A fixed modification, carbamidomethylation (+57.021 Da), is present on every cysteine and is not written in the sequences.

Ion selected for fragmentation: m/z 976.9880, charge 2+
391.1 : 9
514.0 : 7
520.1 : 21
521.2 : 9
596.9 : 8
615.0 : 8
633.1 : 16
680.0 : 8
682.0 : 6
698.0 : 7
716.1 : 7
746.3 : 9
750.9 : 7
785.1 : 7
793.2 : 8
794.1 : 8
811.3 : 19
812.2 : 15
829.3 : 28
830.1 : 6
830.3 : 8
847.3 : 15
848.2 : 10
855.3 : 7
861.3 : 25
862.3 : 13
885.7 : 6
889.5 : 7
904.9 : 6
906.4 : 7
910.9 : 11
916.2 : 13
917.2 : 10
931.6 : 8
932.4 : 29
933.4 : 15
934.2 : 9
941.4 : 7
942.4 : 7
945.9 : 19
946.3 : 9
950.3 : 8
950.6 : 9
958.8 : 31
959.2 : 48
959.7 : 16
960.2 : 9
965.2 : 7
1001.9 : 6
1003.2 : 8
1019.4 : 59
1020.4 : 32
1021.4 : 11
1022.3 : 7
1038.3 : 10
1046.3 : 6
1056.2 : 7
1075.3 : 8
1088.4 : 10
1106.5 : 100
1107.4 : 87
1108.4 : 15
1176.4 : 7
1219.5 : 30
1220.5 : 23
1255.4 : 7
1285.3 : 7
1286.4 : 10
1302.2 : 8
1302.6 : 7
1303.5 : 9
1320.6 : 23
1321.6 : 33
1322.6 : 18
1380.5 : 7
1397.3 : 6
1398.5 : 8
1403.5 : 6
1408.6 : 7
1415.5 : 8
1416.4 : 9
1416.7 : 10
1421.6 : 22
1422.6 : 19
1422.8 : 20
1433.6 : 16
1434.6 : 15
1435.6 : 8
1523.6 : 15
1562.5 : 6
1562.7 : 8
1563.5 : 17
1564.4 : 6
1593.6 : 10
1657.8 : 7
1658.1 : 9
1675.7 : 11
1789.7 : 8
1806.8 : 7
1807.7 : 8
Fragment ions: y(3) 391.1, y(4) 520.1, y(6) 746.3, y(7) 861.3, y(8) 932.4, y(9) 1019.4, y(10) 1106.5, y(11) 1219.5, y(12) 1320.6, y(13) 1421.6, y(15) 1593.6, b(6) 633.1, b(8) 847.3, b(10) 1021.4, b(14) 1433.6, b(15) 1562.7, b(16) 1675.7, b(17) 1806.8, y(10)-H2O 1088.4, y(13)-H2O 1403.5, b(5)-H2O 514.0, b(7)-H2O 716.1, b(8)-H2O 829.3, b(9)-H2O 916.2, b(14)-H2O 1415.5, b(16)-H2O 1657.8, a(9) 906.4, y(12)-NH3 or b(13)-NH3 1303.5, y(4) iso1 521.2, b(8)-H2O iso1 830.1, b(8) iso1 848.2, y(7) iso1 862.3, y(8) iso1 933.4, y(9) iso1 1020.4, b(10) iso1 1022.3, y(10) iso1 1107.4, y(11) iso1 1220.5, y(13) iso1 1422.6, b(14) iso1 1434.6, b(17) iso1 1807.7
Possible sequences: {"TEEATTTLSSADIIEIMK": 0.99}
Theoretical neutral mass: 1951.9660 Da
Intensity explained: 55%
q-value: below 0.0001
Observed mass: 1951.961 Da

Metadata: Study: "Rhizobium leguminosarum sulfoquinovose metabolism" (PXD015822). The biological source of the sample is Rhizobium cf. leguminosarum. Sample conditions: material: whole cell lysate; treatment: sulfoquinovose. For digestion, trypsin was used. Note that the data were acquired on LTQ Orbitrap Elite with CID fragmentation. The fragment scans are low resolution (about ±0.5 m/z).